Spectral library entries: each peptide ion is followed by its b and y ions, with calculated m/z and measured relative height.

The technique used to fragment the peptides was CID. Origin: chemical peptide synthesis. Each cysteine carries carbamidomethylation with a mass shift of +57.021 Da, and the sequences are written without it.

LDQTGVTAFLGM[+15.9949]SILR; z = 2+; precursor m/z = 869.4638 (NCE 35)
288.20	6	y2
357.18	5	b3
401.29	5	y3
458.22	5	b4
476.77	1	y8++
488.32	16	y4
512.29	4	y9++
515.25	4	b5
562.81	2	y10++
612.34	4	y11++
614.31	24	b6
635.35	12	y5
640.86	2	y12++
691.38	5	y13++
692.38	76	y6
715.36	9	b7
755.41	16	y14++
786.40	21	b8
805.46	52	y7
812.92	8	y15++
933.47	18	b9
952.53	69	y8
1023.57	50	y9
1046.55	32	b10
1103.57	8	b11
1124.61	100	y10
1223.68	15	y11
1250.61	9	b12
1280.70	19	y12
1337.64	2	b13
1381.75	10	y13
1450.72	4	b14
1509.81	1	y14
1563.81	14	b15

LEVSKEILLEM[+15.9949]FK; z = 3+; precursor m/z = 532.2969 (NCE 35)
243.13	28	b2
294.18	1	y2
342.20	12	b3
343.69	1	b6++
398.72	6	y6++
400.23	4	b7++
429.23	3	b4
441.22	5	y3
455.26	2	y7++
456.77	14	b8++
513.32	22	b9++
519.78	4	y8++
557.33	2	b5
570.26	23	y4
583.83	2	y9++
627.34	21	y10++
651.35	1	b11++
676.88	100	y11++
683.34	34	y5
686.37	4	b6
724.89	2	b12++
741.40	22	y12++
796.43	8	y6
799.46	14	b7
912.54	10	b8

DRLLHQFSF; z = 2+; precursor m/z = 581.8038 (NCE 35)
166.09	4	y1
253.12	14	y2
272.14	2	b2
318.18	3	b5++
382.21	72	b6++
385.22	3	b3
389.70	2	y6++
400.19	7	y3
446.24	2	y7++
455.75	72	b7++
498.30	55	b4
499.26	100	b8++
524.29	23	y8++
528.25	11	y4
635.36	49	b5
665.30	20	y5
763.42	32	b6
778.39	3	y6
891.47	3	y7
910.49	11	b7
997.52	7	b8

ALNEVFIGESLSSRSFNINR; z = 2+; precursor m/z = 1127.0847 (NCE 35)
402.25	5	y3
428.21	10	b4
516.29	12	y4
527.28	5	b5
597.32	5	y10++
640.84	34	y11++
663.36	10	y5
674.35	7	b6
705.36	8	y12++
733.87	15	y13++
750.39	31	y6
752.39	8	b14++
787.43	7	b7
790.41	12	y14++
795.91	2	b15++
844.46	7	b8
863.95	10	y15++
869.44	5	b16++
906.49	3	y7
913.48	100	y16++
926.47	7	b17++
973.50	8	b9
978.00	20	y17++
983.01	8	b18++
993.52	8	y8
1035.02	14	y18++
1040.03	3	b19++
1060.53	5	b10
1080.55	8	y9
1091.57	10	y19++
1173.61	2	b11
1193.64	8	y10
1280.67	34	y11
1347.68	2	b13
1409.71	3	y12
1466.73	12	y13
1503.78	20	b14
1579.82	3	y14
1590.81	7	b15
1737.88	7	b16
1851.92	8	b17
1965.01	5	b18

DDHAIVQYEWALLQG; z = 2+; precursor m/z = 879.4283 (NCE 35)
317.18	9	y3
368.12	3	b3
430.27	5	y4
439.16	5	b4
501.30	6	y5
536.24	2	b9++
552.24	15	b5
629.28	3	b10++
651.31	20	b6
664.80	37	b11++
687.38	15	y6
721.34	91	b12++
764.40	16	y13++
777.88	100	b13++
779.37	42	b7
816.43	12	y7
821.91	22	y14++
841.91	83	b14++
942.43	14	b8
979.49	8	y8
1071.47	17	b9
1107.55	11	y9
1206.62	6	y10
1257.55	13	b10
1328.59	27	b11
1441.67	30	b12
1527.80	2	y13
1554.76	28	b13